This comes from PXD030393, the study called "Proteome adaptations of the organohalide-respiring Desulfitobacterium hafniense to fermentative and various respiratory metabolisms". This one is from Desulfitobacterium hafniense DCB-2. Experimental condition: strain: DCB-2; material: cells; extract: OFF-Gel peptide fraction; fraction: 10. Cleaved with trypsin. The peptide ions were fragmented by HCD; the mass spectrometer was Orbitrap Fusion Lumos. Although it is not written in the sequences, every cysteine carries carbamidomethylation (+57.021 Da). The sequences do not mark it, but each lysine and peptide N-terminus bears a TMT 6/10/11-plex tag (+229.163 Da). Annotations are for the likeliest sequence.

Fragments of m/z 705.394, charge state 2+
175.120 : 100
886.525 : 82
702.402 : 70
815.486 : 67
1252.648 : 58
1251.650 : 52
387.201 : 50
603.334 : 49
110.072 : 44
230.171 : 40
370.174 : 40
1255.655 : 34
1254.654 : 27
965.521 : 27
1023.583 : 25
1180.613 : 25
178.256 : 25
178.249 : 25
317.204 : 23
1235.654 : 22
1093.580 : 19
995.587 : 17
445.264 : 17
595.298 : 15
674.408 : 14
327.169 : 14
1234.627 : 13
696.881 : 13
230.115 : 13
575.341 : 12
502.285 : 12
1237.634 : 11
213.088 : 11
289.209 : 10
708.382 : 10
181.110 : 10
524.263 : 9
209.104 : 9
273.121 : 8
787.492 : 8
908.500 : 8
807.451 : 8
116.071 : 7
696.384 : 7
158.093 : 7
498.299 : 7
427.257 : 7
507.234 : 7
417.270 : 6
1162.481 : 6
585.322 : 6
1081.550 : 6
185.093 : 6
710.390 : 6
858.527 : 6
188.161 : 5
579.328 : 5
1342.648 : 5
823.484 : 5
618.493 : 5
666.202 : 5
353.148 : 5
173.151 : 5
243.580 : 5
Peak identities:
y1 175.120
y3 387.201
y4 524.263
y5 595.298
y6 708.382
y7 807.451
y8 908.500
y9 965.521
y10 1093.580
b1 317.204
b2 445.264
b3 502.285
b4 603.334
b5 702.402
b6 815.486
b7 886.525
b8 1023.583
b10 1235.654
y1-NH3 158.093
y2-NH3 273.121
y3-NH3 370.174
y4-NH3 507.234
b2-H2O 427.257
b4-H2O 585.322
a1 289.209
a2 417.270
a4 575.341
a5 674.408
a6 787.492
a7 858.527
a8 995.587
precursor-H2O 2+ 696.384
precursor-NH3 2+ 696.881
int AH-CO 181.110
int PD-CO 185.093
int AH 209.104
int PD 213.088
immonium H 110.072
cleaved tag 230.171
Suggested sequence: SQGTVIAHPDR
Reliability: very strong
Alternatives: none close
Modifications: only the fixed ones
Calculated monoisotopic mass: 1408.7626 Da
Intensity explained: 71%
Backbone bonds with an ion: 9 of 10
Source protein: Methyl-accepting chemotaxis sensory transducer (Dhaf_4543, B8FWP6)
Position in protein: 193-203
Taxon: Desulfitobacterium hafniense
Precursor neutral mass: 1408.773 Da
Cleavage: one end was not made by the enzyme